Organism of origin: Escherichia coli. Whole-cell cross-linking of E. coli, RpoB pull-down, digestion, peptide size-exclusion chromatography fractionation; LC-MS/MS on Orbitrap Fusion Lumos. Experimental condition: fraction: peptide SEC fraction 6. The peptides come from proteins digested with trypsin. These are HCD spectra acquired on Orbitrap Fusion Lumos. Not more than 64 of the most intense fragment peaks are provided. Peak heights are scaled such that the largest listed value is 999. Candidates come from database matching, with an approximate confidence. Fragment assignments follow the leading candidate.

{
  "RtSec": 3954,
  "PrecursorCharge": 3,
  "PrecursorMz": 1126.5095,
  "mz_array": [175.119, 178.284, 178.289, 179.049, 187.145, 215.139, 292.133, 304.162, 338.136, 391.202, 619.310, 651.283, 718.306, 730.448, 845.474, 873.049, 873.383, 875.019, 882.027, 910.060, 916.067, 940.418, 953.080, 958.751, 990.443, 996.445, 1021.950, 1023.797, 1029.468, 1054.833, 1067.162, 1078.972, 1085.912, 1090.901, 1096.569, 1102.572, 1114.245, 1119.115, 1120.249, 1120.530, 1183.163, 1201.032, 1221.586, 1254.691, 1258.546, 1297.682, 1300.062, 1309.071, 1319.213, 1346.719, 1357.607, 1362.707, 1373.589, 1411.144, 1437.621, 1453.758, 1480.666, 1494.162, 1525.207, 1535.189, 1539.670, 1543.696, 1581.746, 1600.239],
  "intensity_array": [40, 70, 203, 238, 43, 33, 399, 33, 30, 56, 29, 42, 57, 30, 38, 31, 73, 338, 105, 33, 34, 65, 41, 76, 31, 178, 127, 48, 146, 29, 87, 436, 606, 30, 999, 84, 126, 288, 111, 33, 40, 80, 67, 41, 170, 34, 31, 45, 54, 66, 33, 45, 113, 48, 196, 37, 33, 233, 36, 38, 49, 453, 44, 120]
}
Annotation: 179.05 y1, 292.13 y2, 391.20 y3, 1221.59 y10, 1357.61 b11, 940.42 b16 2+, 1021.95 b17 2+, 1078.97 b18 2+, 1201.03 b20 2+, 1258.55 b21 2+, 1309.07 b22 2+, 1373.59 b23 2+, 1437.62 b24 2+, 1494.16 b25 2+, 1543.70 b26 2+, 1600.24 b27 2+, 1539.67 b13-NH3, 1300.06 b22-H2O 2+, 1535.19 b26-NH3 2+, 718.31 int PFDTEQ
Ranked matches: {"FALFDDERYAEAQHDAYNPFDTEQLVIC[Carbamidomethyl]": "90%"}
Elemental formula: C151H213N37O50S | Backbone bonds with an ion: 12 of 27